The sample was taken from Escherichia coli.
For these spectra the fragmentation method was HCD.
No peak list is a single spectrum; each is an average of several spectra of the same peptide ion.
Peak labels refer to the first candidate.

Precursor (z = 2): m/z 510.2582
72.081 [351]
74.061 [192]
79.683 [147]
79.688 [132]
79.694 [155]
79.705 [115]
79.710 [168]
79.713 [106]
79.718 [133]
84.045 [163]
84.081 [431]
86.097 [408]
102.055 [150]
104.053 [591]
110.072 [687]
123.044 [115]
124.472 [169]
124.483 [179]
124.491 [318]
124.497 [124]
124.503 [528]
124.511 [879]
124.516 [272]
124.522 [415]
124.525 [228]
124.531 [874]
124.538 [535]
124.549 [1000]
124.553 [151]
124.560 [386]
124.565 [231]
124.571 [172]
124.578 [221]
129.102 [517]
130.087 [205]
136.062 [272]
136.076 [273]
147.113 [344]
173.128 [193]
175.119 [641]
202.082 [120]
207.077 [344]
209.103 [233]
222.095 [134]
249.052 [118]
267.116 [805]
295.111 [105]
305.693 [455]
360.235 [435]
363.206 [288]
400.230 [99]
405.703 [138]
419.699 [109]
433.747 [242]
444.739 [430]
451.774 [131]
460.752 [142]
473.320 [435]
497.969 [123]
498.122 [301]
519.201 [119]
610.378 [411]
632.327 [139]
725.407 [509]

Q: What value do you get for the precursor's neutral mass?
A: 1018.502 Da, calculated as (m/z − 1.00728) × 2.

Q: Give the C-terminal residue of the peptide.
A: Arginine, i.e. R.

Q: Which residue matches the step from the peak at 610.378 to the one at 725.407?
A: The gap comes to 115.029. The residue that fits is aspartate (D), residue mass 115.027.

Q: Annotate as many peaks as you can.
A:
mz,ion
84.081,imm K-NH3
86.097,imm L/I
104.053,imm M
110.072,imm H
136.076,imm Y
175.119,y1
267.116,a2
295.111,b2
305.693,y5 2+
360.235,y3
363.206,y6 2+
444.739,y7 2+
473.320,y4
610.378,y5
725.407,y6

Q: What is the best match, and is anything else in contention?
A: MYDHLGKR (very strong, 99%)

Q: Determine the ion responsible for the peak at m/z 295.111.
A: The signal at m/z 295.111 corresponds to b2, namely the first 2 residues (MY), charge 1+.